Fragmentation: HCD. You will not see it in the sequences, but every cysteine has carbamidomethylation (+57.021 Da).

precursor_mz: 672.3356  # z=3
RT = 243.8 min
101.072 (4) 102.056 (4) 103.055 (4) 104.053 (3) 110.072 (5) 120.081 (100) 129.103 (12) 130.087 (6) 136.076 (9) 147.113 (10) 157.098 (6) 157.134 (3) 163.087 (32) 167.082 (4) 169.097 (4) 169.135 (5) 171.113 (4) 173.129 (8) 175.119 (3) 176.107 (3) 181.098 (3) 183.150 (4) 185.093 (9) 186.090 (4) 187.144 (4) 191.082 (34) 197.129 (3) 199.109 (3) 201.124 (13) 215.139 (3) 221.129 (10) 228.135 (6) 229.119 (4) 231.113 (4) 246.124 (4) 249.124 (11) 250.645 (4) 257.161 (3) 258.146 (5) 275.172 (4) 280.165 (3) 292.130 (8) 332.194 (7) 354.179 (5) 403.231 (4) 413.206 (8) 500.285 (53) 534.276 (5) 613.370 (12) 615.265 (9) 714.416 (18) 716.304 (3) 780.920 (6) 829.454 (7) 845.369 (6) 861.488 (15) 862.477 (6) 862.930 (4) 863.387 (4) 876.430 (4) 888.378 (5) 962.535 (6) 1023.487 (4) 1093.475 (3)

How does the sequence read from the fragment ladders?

For precursor m/z 672.3356 and charge 3+: neutral mass 2013.985 Da.

The y series goes from the C-terminus, and its starting value is water plus a proton (19.018):
y1 147.113: +128.095 = K
y2 275.172: +128.059 = Q
y3 332.194: +57.022 = G
y4 403.231: +71.037 = A
y5 500.285: +97.054 = P
y6 613.370: +113.085 = L/I
y7 714.416: +101.046 = T
y8 861.488: +147.072 = F
y9 962.535: +101.047 = T
The whole peptide (MH+) lies 1052.46 above the last y ion, matching an unresolved gap

From the N-terminus, the b series, with one proton (1.007) as its origin:
b1 191.082: +190.075 = F with the terminal +43.01
b2 292.130: +101.048 = T

b 292.130 plus y 962.535 differs from the neutral mass plus two protons by 761.33 = an unresolved gap

What the steps support is (+43.01)-FT[gap 761.33]TFTLPAGQK; they leave the rest open. L stands for leucine or isoleucine, which have the same mass.

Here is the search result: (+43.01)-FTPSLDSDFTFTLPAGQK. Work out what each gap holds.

PSLDSDF accounts for the 761.33 gap (calc. 761.323).
Whole peptide: calculated 2013.968 Da, measured 2013.985.

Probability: 0.99
Fragment matches:
120.081	immonium F
500.285	y5
191.082	b1
163.087	a1
714.416	y7
861.488	y8
201.124	int(SL)
129.103	y1-H2O
613.370	y6
249.124	int(FT)
221.129	int(FT-CO)
147.113	y1
615.265	int(PSLDSD)
185.093	int(PS)
173.129	int(SL-CO)
413.206	int(PSLD)
292.130	b2
332.194	y3
157.098	int(PS-CO)
962.535	y9
130.087	y1-NH3
354.179	int(PAGQ)
888.378	b8-H2O
258.146	y2-NH3
250.645	y5(2+)
403.231	y4
275.172	y2
101.072	immonium Q
187.144	int(TL-CO)
231.113	int(FT-H2O)
229.119	int(LD)
171.113	int(TP-CO)
167.082	int(PS-H2O)
169.097	int(PA)
197.129	int(TL-H2O)
215.139	int(TL)
181.098	int(TP-H2O)
257.161	y2-H2O
199.109	int(TP)